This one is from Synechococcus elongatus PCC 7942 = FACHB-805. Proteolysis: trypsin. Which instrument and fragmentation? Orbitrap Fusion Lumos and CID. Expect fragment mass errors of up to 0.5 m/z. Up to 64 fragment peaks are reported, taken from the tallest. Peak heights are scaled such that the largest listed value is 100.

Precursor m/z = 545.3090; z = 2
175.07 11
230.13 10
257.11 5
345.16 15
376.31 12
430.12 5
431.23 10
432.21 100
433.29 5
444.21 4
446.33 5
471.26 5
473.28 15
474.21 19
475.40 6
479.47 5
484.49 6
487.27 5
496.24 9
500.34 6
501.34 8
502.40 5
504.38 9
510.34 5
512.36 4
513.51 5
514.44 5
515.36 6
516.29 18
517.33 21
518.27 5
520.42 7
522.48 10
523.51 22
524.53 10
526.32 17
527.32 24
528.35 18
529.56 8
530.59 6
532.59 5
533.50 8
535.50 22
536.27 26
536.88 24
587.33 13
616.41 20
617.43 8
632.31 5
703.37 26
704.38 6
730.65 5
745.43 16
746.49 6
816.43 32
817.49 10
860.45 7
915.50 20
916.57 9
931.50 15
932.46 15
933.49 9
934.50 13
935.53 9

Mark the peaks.
y1 +R at 175.07 | y5 at 515.36 | y6 +T at 616.41 | y7 +E at 745.43 | b1 +[TMT6plex]-D at 345.16 | b2 +E at 474.21 | b4 +TG at 632.31 | b5 +A at 703.37 | b6 +I at 816.43 | b7 +V at 915.50 | y2-NH3 at 257.11 | a2 at 446.33 | precursor-H2O^2 at 536.27 | b2+i at 475.40 | y6+i at 617.43 | b5+i at 704.38 | y7+i at 746.49 | b6+i at 817.49 | b7+i at 916.57

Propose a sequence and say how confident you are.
{"[TMT6plex]-DETGAIVR": 0.99}

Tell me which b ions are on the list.
b1, b2, b4, b5, b6 and b7.